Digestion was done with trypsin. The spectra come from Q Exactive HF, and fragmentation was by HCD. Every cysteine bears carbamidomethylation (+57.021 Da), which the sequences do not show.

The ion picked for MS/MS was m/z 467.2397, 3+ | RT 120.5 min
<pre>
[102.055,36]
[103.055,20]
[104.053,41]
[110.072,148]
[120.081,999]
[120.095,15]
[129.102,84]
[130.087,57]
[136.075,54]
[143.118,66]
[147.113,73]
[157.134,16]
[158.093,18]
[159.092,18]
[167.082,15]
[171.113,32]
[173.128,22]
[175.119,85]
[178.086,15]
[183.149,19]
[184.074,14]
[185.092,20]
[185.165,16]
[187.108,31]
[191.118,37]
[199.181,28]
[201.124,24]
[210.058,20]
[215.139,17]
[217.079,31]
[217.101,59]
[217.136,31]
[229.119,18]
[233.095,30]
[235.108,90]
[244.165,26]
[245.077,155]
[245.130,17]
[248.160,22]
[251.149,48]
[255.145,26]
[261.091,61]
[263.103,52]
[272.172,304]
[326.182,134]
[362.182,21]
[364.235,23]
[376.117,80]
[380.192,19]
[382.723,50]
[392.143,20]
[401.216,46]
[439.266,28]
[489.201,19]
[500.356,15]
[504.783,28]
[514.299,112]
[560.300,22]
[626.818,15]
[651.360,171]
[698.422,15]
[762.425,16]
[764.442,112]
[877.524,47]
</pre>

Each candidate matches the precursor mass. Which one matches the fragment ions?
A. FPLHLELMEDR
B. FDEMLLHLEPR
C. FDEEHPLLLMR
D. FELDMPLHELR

FDEMLLHLEPR, labeled B. b and y ions matched to peaks: 3 for A, 14 for B, 5 for C and 4 for D.

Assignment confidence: near certain, 99%
Fragment matches: y1 175.119 | y2 272.172 | y3 401.216 | y4 514.299 | y5 651.360 | y5 2+ 326.182 | y6 764.442 | y6 2+ 382.723 | y7 877.524 | y7 2+ 439.266 | y8 2+ 504.783 | y10 2+ 626.818 | b2 263.103 | b3 392.143 | y1-NH3 158.093 | y2-NH3 255.145 | y9-H2O 2+ 560.300 | a2 235.108 | ML-CO internal 217.136 | EM-CO internal 233.095 | DE internal 245.077 | ML internal 245.130 | LH internal 251.149 | EM internal 261.091 | HLE-H2O internal 362.182 | LLH internal 364.235 | DEM internal 376.117 | HLE internal 380.192 | DEML internal 489.201 | Imm-E 102.055 | Imm-M 104.053 | Imm-H 110.072 | Imm-F 120.081